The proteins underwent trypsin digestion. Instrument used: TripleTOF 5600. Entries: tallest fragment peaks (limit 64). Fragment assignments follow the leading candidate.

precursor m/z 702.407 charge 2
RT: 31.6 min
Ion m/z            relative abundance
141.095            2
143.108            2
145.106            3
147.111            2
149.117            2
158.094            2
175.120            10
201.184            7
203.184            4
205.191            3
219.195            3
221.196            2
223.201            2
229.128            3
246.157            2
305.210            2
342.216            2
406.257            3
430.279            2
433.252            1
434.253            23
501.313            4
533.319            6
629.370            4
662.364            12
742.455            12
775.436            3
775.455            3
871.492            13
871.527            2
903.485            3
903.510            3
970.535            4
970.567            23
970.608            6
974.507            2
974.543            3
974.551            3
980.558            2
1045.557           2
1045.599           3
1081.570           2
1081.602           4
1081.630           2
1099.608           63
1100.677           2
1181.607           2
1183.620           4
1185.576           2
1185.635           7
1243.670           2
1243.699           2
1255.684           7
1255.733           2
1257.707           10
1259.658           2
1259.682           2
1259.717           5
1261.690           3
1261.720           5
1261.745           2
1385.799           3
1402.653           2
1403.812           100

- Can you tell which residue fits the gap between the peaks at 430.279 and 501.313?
  The observed gap, 71.034, agrees with the residue mass of alanine (A), 71.037.

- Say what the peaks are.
  158.09 = y_1-NH3+, 175.12 = y_1+, 229.13 = y_2-NH3+, 246.16 = y_2+, 305.21 = intact tag, 342.22 = y_3-NH3+, 406.26 = a_1+, 430.28 = y_4+, 434.25 = b_1+, 501.31 = y_5+, 533.32 = b_2+, 629.37 = y_6+, 662.36 = b_3+, 742.46 = y_7+, 775.46 = b_4+, 871.49 = y_8+, 903.51 = b_5+, 970.57 = y_9+, 974.54 = b_6+, 1045.60 = b_7+, 1403.81 = prec+

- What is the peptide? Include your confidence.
  (+304.21)-EVELQAALAR
Estimated confidence: very high

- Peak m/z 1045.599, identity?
  The peak at m/z 1045.599 is assigned to b_7+, which represents the first 7 residues (EVELQAA), charge 1+.

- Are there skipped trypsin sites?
  No site was missed.

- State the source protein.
  Myosin heavy chain 14 (MYH14, A0ABI8A7B1), residues 1057 to 1066.